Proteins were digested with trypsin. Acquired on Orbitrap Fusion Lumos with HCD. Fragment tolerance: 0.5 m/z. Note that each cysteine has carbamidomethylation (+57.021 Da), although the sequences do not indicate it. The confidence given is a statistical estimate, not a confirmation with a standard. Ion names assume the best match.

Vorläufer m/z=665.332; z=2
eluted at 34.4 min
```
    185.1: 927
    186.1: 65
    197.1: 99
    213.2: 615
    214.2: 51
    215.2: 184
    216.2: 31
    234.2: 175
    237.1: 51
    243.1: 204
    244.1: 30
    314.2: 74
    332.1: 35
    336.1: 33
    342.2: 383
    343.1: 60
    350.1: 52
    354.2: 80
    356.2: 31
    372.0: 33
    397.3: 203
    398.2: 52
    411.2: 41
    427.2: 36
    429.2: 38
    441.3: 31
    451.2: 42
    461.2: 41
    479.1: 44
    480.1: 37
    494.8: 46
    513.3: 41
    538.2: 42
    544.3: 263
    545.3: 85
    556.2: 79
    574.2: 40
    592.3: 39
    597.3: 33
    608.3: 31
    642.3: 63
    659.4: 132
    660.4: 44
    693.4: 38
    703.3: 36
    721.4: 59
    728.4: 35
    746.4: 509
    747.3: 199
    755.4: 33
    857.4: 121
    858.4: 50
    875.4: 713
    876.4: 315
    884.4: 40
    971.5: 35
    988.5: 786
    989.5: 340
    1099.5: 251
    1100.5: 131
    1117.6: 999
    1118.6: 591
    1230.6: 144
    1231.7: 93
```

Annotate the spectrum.
mz,ion
234.2,y2
397.3,y3
544.3,y4
659.4,y5
746.4,y6
875.4,y7
988.5,y8
494.8,y8++
1117.6,y9
1230.6,y10
213.2,b2
342.2,b3
642.3,y5-NH3
728.4,y6-H2O
857.4,y7-H2O
971.5,y8-NH3
1099.5,y9-H2O
185.1,a2
314.2,a3
427.2,a4
398.2,y3 isotope
545.3,y4 isotope
660.4,y5 isotope
747.3,y6 isotope
876.4,y7 isotope
989.5,y8 isotope
1118.6,y9 isotope
1231.7,y10 isotope

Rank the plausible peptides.
1. VLEIESDFYSK (confidence 99%)

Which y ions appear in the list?
y2, y3, y4, y5, y6, y7, y8, y9 and y10.

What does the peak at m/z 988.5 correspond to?
m/z 988.5: y8, the last 8 residues (IESDFYSK), charge 1+.